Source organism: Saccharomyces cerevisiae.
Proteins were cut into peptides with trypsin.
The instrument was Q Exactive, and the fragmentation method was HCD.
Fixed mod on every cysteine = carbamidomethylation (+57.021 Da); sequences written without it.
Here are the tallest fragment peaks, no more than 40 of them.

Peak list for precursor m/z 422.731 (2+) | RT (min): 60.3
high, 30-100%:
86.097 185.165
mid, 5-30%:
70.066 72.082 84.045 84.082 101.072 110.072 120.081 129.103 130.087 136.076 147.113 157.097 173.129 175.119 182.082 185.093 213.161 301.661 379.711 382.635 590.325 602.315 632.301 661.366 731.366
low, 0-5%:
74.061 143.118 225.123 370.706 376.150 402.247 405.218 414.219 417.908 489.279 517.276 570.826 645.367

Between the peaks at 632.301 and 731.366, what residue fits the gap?
It works out to 99.065, which fits valine (V) (residue mass 99.068).

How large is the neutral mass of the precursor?
843.447 Da, calculated as (m/z − 1.00728) × 2.

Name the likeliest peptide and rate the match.
LVDDNLR (secure, 98%)

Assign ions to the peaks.
imm. L/I 86.097
a2 185.165
y5 632.301
imm. V 72.082
y1 175.119
b2 213.161
y6 731.366
y3 402.247
y4 517.276
prec-NH3++ 414.219

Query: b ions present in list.
b2.